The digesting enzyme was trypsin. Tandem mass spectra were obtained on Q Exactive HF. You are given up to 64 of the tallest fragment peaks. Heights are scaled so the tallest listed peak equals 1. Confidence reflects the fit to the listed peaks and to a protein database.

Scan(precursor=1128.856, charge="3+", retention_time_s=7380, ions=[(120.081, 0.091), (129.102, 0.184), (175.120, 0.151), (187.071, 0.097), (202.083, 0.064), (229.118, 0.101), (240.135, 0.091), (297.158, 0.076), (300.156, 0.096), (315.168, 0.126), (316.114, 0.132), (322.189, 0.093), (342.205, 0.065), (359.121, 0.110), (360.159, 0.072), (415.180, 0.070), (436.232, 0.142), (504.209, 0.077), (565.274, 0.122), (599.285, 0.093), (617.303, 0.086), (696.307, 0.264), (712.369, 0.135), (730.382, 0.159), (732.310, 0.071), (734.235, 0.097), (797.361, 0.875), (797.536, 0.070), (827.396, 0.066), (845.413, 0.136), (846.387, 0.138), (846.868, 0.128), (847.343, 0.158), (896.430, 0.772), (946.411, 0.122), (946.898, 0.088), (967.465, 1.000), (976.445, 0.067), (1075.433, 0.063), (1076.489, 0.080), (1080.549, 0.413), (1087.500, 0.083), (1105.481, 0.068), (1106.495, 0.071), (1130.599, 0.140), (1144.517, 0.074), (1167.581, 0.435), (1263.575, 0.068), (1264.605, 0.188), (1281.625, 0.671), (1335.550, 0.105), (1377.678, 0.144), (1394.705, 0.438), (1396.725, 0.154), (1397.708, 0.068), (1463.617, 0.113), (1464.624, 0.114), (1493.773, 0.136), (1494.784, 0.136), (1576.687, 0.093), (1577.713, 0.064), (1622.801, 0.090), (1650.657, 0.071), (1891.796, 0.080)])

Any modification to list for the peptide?
No, nothing to report.

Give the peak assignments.
175.120 = y1; 322.189 = y2; 436.232 = y3; 565.274 = y4; 696.307 = y5; 797.361 = y6; 896.430 = y7; 967.465 = y8; 1080.549 = y9; 1167.581 = y10; 1281.625 = y11; 1394.705 = y12; 1493.773 = y13; 1622.801 = y14; 504.209 = b4; 617.303 = b5; 730.382 = b6; 845.413 = b7; 976.445 = b8; 1105.481 = b9; 1335.550 = b11; 1463.617 = b12; 732.310 = b12^2+; 1576.687 = b13; 1891.796 = b16; 946.411 = b16^2+; 1264.605 = y11-NH3; 1377.678 = y12-NH3; 240.135 = b2-H2O; 599.285 = b5-H2O; 712.369 = b6-H2O; 827.396 = b7-H2O; 1087.500 = b9-H2O; 1144.517 = b20-NH3^2+; 187.071 = internal-DA; 202.083 = internal-NS; 229.118 = internal-DL; 297.158 = internal-LNS-H2O; 300.156 = internal-IDA; 315.168 = internal-LNS; 316.114 = internal-DAE; 342.205 = internal-DLI; 359.121 = internal-DDQ; 360.159 = internal-MDL; 415.180 = internal-DAEV; 120.081 = Imm-F; 1464.624 = b12 13C; 1494.784 = y13 13C

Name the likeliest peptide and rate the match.
EKMDLIDMEDDQIDAEVLNSLAVTMENFR - secure, 99%

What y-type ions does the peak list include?
y1, y2, y3, y4, y5, y6, y7, y8, y9, y10, y11, y12, y13 and y14.

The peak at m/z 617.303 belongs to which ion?
The ion observed at m/z 617.303 is b5. It represents the first 5 residues (EKMDL), charge 1+.